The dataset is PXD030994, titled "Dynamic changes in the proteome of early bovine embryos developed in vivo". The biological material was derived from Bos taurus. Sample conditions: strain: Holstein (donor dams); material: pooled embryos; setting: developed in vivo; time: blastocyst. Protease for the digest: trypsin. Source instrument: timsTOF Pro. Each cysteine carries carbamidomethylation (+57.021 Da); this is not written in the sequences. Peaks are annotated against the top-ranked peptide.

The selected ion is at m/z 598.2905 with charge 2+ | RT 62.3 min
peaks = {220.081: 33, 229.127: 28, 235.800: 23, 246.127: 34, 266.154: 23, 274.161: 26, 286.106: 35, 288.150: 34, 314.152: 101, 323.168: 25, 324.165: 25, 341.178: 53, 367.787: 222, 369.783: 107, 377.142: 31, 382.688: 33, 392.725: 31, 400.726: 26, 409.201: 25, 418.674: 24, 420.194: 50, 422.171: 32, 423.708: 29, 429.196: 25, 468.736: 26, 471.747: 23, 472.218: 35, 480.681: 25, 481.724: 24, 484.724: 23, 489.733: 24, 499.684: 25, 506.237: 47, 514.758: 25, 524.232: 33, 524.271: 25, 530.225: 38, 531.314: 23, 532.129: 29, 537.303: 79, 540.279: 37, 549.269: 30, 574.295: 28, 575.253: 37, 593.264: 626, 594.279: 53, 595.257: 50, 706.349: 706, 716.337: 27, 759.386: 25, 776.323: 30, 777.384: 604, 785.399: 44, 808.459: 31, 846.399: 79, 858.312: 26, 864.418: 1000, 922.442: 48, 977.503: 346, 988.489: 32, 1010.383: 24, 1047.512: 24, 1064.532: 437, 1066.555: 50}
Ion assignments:
* 864.418 = y8
* 706.349 = y6
* 593.264 = y5
* 777.384 = y7
* 1064.532 = y10
* 977.503 = y9
* 314.152 = b3-H2O
* 846.399 = y8-H2O
* 506.237 = y4
* 575.253 = y5-H2O
* 472.218 = b5-H2O
* 423.708 = y8-H2O²⁺
* 229.127 = y2-NH3
* 759.386 = y7-H2O
* 1047.512 = y10-NH3
Rank 1: MSLSALSEMAR
P(correct): 99%
Lower-ranked matches: -
PTMs: none | Molecular formula: C48H86N14O17S2 | Precursor error: -6.0 ppm | Backbone bonds with an ion: 7 of 10 | Observed mass: 1194.566 Da